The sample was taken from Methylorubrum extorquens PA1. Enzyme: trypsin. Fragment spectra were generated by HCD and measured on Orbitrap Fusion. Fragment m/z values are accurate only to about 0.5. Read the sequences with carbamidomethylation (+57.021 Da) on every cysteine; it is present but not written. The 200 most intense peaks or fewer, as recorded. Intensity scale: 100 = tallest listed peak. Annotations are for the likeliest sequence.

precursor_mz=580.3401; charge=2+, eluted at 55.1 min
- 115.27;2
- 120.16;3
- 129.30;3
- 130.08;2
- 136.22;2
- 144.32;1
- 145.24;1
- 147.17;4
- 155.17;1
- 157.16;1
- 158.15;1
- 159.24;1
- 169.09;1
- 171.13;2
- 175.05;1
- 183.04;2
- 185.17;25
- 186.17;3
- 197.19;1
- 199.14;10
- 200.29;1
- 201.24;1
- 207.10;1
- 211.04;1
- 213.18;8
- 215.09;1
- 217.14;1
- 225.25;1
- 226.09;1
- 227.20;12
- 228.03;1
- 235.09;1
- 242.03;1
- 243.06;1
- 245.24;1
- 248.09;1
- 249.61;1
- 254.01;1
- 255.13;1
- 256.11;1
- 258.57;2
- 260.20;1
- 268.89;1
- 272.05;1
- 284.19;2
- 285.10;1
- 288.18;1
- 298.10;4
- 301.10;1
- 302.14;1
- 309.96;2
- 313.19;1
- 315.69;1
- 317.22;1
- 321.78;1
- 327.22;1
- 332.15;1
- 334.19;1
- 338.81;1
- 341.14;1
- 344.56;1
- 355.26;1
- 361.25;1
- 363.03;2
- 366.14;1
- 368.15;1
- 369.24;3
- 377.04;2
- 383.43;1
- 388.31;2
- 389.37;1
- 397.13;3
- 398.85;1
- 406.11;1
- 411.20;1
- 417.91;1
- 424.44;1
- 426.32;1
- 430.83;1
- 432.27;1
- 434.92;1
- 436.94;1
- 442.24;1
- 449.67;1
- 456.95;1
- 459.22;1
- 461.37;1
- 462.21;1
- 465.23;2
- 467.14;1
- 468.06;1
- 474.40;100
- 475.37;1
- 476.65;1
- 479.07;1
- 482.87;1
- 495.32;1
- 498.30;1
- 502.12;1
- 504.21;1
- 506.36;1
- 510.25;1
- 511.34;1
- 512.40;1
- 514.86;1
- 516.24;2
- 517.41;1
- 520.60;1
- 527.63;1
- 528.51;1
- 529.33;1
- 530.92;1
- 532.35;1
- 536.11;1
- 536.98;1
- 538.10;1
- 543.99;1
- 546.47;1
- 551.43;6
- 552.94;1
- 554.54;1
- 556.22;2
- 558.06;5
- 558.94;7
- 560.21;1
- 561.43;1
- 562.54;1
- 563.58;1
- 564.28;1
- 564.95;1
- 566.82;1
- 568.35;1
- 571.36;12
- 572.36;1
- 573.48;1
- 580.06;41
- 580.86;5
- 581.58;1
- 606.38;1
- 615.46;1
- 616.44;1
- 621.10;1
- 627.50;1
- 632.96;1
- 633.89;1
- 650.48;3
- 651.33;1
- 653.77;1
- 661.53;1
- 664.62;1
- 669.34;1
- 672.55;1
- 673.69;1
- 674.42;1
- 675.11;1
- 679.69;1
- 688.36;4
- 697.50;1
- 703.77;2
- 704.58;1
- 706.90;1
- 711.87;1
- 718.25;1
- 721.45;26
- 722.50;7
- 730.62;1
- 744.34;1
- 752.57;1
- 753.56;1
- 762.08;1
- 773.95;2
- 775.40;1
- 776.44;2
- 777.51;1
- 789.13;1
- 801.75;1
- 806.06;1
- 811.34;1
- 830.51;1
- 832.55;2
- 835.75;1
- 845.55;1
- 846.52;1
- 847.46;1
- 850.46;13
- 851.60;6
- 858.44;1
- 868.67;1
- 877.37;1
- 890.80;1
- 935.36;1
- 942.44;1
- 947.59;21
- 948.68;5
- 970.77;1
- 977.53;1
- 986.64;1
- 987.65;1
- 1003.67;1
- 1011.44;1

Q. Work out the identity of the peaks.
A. y1 = 147.17, y5 = 551.43, y6 = 650.48, y7 = 721.45, y8 = 850.46, y9 = 947.59, y9++ = 474.40, b2 = 213.18, y1-H2O = 129.30, a2 = 185.17, parent-H2O++ = 571.36, y6 isotope = 651.33, y7 isotope = 722.50, y8 isotope = 851.60, y9 isotope = 948.68

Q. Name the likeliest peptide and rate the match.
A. IVPEAVYAGIK
Estimated probability: 99%
Competing matches: nothing close

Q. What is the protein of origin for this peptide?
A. Helix-hairpin-helix domain-containing protein (KEC54_14150, A0A1P8QU88), residues 103 to 113 (other genes whose proteins hold it: 1).